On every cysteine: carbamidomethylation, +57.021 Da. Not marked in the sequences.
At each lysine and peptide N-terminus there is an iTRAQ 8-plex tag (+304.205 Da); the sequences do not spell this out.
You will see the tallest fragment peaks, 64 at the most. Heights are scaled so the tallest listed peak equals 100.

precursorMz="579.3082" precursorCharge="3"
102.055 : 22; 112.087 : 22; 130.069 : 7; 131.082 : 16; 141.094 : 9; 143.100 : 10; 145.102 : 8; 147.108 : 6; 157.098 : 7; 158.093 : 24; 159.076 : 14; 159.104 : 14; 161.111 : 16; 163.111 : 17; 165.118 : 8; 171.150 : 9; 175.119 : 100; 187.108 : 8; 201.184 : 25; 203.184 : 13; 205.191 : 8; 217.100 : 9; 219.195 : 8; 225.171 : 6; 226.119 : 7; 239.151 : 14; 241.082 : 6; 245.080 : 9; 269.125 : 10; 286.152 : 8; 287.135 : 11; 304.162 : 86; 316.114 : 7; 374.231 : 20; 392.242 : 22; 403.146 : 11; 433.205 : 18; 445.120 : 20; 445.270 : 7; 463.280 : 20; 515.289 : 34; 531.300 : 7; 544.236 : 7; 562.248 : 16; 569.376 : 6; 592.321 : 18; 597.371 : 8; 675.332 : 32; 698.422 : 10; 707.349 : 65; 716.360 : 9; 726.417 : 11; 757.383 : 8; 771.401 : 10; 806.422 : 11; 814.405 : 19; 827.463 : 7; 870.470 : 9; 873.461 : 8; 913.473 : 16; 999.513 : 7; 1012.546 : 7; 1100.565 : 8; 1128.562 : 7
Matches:
1) SAEDVVRLEEER	confident, 99%
Mods: only the fixed ones
Formula: C65[13C]7H122N21[15N]O27
Calculated monoisotopic mass: 1734.9055 Da
Backbone bonds with an ion: 10 of 11
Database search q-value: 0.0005
From protein: WWC family member 3 (Wwc3, M0R8P6)
Position in protein: 583-594
Precursor neutral mass: 1734.903 Da
What each peak is: 102.055 imm(E), 112.087 imm(R-NH3), 158.093 y1-NH3, 175.119 y1, 245.080 internal ED, 286.152 y2-H2O, 287.135 y2-NH3, 304.162 y2, 316.114 internal AED, 392.242 b1, 433.205 y3, 445.270 b2-H2O, 463.280 b2, 515.289 y8++, 531.300 b7++, 544.236 y4-H2O, 562.248 y4, 592.321 b3, 675.332 y5, 707.349 b4, 806.422 b5, 814.405 y6-NH3, 913.473 y7-NH3, 1012.546 y8-NH3

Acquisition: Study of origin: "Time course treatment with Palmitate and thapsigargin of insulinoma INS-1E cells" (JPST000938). Source species: Rattus rattus. Recorded for this sample: material: INS-1E insulinoma cells; strain: INS-1E. Protein cleavage by trypsin. Fragmentation was carried out by HCD, with LTQ Orbitrap Velos as the instrument.